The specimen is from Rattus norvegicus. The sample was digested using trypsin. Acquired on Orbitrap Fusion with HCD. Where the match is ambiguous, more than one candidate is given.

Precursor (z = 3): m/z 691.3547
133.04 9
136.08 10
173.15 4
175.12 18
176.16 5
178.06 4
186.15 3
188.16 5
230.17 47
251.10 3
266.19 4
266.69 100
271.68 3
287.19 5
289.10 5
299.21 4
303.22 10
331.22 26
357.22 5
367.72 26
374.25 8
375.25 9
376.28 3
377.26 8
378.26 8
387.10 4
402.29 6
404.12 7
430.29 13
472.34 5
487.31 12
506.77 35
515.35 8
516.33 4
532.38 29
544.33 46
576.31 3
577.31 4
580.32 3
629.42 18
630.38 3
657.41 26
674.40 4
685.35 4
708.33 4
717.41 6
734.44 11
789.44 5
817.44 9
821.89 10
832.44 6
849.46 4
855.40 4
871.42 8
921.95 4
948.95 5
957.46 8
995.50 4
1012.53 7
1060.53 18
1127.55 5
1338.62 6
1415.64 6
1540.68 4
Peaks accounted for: y1 175.12, y2 532.38, y2²⁺ 266.69, y4 734.44, y4²⁺ 367.72, y5 849.46, y6 1012.53, y6²⁺ 506.77, y7 1127.55, y9 1415.64, y9²⁺ 708.33, y12²⁺ 821.89, y13²⁺ 871.42, b1 331.22, b2 430.29, b3 487.31, b4 544.33, b5 657.41, b6 817.44, b8 1060.53, b10 1338.62, b12 1540.68, y2-NH3 515.35, y3-NH3 630.38, y4-NH3 717.41, y5-NH3 832.44, y6-NH3 995.50, a1 303.22, a2 402.29, a4 516.33, a5 629.42, precursor-H2O³⁺ 685.35, internal-C[Carbamidomethyl]Q 289.10, internal-C[Carbamidomethyl]QD 404.12, imm C(cam) 133.04, imm Y 136.08, tag ion 230.17
Ranking:
#1 [TMT6plex]-TVGGIC[Carbamidomethyl]QDYDSDK[TMT6plex]R, confident
Modifications: a TMT 6/10/11-plex tag on the N-terminus, carbamidomethylation on C6 and a TMT 6/10/11-plex tag on K13; Elemental formula: C81[13C]8H144N22[15N]2O30S; Theoretical neutral mass: 2071.0410 Da; Error: +0.6 ppm; Backbone bonds with an ion: 12 of 13; Source protein: Copine-6 (Cpne6, A6KH05); Position in protein: 343-356; Species: Rattus norvegicus; Observed mass: 2071.042 Da; Residues whose order the peaks leave open: S11-D12